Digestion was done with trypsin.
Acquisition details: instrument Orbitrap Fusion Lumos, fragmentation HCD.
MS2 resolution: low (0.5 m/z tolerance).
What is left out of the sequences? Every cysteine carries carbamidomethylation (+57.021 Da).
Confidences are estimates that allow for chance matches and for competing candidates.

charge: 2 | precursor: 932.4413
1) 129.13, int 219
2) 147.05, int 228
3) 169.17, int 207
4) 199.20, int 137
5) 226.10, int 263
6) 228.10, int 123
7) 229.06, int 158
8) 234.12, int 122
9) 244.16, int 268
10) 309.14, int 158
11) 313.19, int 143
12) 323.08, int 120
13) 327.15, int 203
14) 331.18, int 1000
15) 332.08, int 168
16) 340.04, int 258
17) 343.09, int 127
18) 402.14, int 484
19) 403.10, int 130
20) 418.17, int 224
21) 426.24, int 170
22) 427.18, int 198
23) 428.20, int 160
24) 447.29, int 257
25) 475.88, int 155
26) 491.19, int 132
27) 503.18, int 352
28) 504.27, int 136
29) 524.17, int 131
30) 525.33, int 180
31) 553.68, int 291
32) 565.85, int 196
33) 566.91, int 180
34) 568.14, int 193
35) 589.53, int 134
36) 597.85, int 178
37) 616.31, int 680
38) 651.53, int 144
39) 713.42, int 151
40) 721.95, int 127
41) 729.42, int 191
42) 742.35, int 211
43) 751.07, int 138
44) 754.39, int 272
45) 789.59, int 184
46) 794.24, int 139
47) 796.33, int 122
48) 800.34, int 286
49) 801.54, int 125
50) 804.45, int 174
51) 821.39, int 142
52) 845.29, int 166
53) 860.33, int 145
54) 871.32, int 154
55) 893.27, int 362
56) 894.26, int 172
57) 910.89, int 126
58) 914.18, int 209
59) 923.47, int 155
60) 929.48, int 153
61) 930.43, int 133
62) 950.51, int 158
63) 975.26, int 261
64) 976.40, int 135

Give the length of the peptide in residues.
18 amino acid residues.

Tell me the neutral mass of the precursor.
Multiplying (m/z − 1.00728) by 2 gives a neutral mass of 1862.868 Da.

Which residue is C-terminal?
That is lysine (K).

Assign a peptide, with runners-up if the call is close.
{"ENNSGTNSMEAILTAPSK": "99%"}

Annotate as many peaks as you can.
331.18 y3
616.31 y6
402.14 y4
503.18 y5
800.34 y8
244.16 b2
226.10 b2-H2O
340.04 b3-H2O
147.05 y1
427.18 b4-H2O
729.42 y7
923.47 parent-H2O^2
929.48 y9
504.27 y5 isotope
403.10 y4 isotope
234.12 y2